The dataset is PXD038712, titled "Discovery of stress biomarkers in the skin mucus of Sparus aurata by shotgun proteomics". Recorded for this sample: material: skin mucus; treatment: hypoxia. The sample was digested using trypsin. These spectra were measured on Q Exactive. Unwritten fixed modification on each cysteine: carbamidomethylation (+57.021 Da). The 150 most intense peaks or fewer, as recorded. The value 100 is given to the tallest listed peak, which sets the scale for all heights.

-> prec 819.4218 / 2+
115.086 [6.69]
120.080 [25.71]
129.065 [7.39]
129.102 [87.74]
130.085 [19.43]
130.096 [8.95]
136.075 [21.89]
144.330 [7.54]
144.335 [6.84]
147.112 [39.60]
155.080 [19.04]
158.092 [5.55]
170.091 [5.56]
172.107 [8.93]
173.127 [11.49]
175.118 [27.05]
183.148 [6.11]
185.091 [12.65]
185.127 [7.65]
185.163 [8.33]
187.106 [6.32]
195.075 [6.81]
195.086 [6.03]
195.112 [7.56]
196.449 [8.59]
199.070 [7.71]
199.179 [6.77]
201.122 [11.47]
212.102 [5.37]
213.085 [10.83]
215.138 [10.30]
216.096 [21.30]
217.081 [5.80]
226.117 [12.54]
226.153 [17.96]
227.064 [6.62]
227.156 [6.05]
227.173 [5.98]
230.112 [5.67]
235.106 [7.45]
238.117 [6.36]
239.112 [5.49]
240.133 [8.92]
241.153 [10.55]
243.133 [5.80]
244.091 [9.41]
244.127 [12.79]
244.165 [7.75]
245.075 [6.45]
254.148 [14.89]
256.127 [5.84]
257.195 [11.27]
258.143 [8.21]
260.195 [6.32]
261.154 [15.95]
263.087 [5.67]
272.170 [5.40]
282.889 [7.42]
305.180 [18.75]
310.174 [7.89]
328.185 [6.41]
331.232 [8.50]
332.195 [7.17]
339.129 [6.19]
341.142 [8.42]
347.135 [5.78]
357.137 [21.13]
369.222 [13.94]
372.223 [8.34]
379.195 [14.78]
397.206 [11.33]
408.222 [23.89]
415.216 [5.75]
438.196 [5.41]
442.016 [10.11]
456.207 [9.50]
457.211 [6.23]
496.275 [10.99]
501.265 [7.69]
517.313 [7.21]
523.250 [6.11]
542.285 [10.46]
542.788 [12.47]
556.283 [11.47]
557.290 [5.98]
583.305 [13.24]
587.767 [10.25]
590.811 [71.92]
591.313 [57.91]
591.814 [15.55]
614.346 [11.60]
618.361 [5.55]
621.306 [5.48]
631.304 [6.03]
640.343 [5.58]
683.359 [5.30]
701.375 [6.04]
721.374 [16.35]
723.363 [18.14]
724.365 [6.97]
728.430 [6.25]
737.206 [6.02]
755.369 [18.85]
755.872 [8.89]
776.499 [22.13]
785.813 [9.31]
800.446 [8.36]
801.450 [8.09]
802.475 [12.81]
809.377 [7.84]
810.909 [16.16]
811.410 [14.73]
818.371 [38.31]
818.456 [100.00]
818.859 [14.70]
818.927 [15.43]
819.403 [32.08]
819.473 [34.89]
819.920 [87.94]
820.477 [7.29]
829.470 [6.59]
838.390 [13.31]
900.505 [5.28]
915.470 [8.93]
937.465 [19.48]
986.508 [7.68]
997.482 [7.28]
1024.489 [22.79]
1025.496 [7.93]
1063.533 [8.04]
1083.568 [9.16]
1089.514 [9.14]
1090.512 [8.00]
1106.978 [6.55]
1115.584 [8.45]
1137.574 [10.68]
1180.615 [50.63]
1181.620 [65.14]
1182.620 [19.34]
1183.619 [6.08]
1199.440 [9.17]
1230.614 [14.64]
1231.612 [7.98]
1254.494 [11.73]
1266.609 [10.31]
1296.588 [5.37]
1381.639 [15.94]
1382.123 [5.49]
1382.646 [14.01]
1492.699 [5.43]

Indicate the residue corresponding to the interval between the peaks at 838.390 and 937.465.
A difference of 99.075 is observed; it matches valine (V), residue mass 99.068.

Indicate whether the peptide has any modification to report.
No, none to report.

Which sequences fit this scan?
KKDEISVDSLDFNK
Reliability: confident, 99%

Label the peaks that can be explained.
imm(F) 120.08
y1-H2O 129.10
y1-NH3 130.09
y1 147.11
y2-NH3 244.13
b2 257.20
y2 261.15
b3 372.22
y3 408.22
ISVD internal 415.22
b4 501.27
y4 523.25
b5 614.35
b6 701.38
y6 723.36
y6 isotope 724.37
y13²⁺ 755.37
y13²⁺ isotope 755.87
b7 800.45
b7 isotope 801.45
parent-NH3²⁺ 810.91
parent-NH3²⁺ isotope 811.41
y7 838.39
b8 915.47
y8 937.47
y9 1024.49
y9 isotope 1025.50
b10 1115.58
y10 1137.57
b11 1230.61
b11 isotope 1231.61
y11 1266.61
y12 1381.64
y12 isotope 1382.65
y13-NH3 1492.70